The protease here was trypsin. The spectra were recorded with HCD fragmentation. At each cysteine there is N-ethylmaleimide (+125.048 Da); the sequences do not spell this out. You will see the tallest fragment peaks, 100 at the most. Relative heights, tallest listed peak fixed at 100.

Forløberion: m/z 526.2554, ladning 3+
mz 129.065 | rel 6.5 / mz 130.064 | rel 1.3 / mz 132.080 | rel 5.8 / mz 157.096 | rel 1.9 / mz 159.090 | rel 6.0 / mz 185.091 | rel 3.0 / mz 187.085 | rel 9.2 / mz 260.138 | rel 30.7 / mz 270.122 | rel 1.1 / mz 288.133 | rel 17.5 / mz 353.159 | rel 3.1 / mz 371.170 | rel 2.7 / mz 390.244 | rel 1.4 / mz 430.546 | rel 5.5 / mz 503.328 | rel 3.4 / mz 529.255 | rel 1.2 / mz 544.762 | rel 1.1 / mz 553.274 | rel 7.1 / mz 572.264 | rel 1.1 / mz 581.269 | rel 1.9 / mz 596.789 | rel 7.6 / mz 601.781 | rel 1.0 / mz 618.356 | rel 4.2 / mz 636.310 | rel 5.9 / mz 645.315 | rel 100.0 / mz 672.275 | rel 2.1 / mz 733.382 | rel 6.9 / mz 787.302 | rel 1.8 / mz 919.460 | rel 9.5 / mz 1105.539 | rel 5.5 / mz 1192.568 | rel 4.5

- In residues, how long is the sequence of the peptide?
  Residues: 12.

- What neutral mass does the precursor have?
  M = (m/z − 1.00728) × 3 = 1575.744 Da.

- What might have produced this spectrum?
  TWPSWWDDLSRK [very high]

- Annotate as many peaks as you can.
  y10++ 645.32 | a2 260.14 | b2 288.13 | y7 919.46 | y9++ 596.79 | y8++ 553.27 | y6 733.38 | imm W 159.09 | y10-H2O++ 636.31 | y10+++ 430.55 | y8 1105.54 | y9 1192.57 | y5 618.36 | y4 503.33 | WPS-H2O internal 353.16 | PS internal 185.09 | WPS internal 371.17 | PSWWD internal 672.28 | PS-CO internal 157.10 | PSWWDD internal 787.30 | y3 390.24 | b2-H2O 270.12 | y8-NH3++ 544.76